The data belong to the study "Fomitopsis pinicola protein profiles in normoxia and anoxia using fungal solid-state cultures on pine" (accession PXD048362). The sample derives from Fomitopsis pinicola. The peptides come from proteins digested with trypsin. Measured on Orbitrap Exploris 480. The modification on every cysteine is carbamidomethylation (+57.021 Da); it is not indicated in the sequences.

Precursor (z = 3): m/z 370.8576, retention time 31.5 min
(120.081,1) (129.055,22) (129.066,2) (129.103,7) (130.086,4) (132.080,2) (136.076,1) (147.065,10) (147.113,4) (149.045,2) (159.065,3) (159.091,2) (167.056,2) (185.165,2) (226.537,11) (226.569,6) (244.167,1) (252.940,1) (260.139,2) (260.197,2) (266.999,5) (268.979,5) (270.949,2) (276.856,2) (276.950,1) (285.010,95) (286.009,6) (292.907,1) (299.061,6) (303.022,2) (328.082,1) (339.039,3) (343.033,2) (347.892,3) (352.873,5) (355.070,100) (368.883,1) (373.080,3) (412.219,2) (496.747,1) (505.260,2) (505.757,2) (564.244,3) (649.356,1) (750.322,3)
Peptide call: TWDRYELK (probable)
Bonds covered: 4 of 7
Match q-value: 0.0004
Stretches of unproven order: D3-E6
Peak labels: y1-H2O = 129.103, y1-NH3 = 130.086, immonium Y = 136.076, y1 = 147.113, immonium W = 159.091, a2 = 260.139, y2 = 260.197, y6++ = 412.219, y7-NH3++ = 496.747, y7++ = 505.260, y7++ M+1 = 505.757